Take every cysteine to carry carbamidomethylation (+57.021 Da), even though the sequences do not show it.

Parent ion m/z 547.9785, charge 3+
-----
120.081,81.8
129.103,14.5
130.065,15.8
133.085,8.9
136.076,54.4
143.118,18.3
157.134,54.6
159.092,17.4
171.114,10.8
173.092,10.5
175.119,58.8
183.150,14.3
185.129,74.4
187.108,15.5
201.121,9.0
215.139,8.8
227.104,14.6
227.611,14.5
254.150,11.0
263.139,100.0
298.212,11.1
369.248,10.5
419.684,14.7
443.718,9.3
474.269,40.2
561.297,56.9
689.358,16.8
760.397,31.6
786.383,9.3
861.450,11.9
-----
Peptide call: LALAIEGLTAQSPTTR
ID confidence: 0.99
Elemental formula: C71H124N20O24; Precursor error: +2.4 ppm; Share of listed intensity explained: 51%; Protein match: Glycine--tRNA ligase beta subunit (glyS, A1AZF8); Taxon: Paracoccus denitrificans; Measured neutral mass: 1640.914 Da; Stretches of unproven order: L1-A2, I5-L8, P13-T15
Marked peaks: 143.12 GL-CO internal, 157.13 a2, 171.11 GL internal, 173.09 TA internal, 175.12 y1, 185.13 b2, 215.14 LT internal, 298.21 b3, 369.25 b4, 474.27 y4, 561.30 y5, 689.36 y6, 760.40 y7, 861.45 y8

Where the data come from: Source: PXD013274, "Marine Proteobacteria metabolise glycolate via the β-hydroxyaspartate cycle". Taxon: Paracoccus denitrificans PD1222. Sample conditions: strain: PD1222; material: cells; time: mid-exponential phase; extract: SDS lysate, tryptic peptides (SP3). Enzymatic digestion was performed using trypsin. Note that the instrument was Q Exactive.